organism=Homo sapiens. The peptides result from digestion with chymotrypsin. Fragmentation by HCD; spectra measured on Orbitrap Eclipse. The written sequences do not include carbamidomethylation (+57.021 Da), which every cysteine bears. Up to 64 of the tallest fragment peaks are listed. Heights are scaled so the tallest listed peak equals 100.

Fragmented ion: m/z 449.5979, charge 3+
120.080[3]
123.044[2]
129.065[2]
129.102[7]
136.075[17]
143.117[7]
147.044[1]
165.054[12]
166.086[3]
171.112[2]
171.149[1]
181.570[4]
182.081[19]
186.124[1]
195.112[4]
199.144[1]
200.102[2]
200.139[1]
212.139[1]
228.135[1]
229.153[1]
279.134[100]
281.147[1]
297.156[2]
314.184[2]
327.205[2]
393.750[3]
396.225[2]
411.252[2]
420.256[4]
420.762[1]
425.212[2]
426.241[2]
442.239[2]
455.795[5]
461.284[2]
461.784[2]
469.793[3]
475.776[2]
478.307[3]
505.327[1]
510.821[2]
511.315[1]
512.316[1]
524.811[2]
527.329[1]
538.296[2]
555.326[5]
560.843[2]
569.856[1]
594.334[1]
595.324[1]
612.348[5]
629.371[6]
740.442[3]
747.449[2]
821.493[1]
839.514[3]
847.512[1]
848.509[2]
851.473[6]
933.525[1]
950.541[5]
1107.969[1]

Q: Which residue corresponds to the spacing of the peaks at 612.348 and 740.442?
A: A gap of 128.094 fits lysine (K), residue mass 128.095.

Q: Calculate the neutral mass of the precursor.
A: 1345.772 Da [(m/z − 1.00728) × 3].

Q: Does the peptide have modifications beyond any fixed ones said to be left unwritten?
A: The answer is no.

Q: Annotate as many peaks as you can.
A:
182.081,y1 +Y
281.147,y2 +V
186.124,b2 +KG
314.184,b3 +Q
442.239,b4 +Q
555.326,b5 +I
612.348,b6 +G
740.442,b7 +K
839.514,b8 +V
420.256,b8++
469.793,b9++ +V
297.156,b3-NH3
425.212,b4-NH3
538.296,b5-NH3
594.334,b6-H2O
595.324,b6-NH3
821.493,b8-H2O
411.252,b8-H2O++
461.284,b9-NH3++
524.811,b10-H2O++
527.329,a5
327.205,int(VVQ)
136.075,immonium Y
461.784,b9-NH3++ 13C

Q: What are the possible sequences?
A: KGQQIGKVVQVY
Confidence: 99%

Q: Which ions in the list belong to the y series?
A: y1 and y2.

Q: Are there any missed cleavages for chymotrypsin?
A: No.

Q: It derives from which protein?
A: Ribosomal protein uL24-like (RPL26L1, Q9UNX3), residues 63 to 74; it is shared, with other genes numbering 1.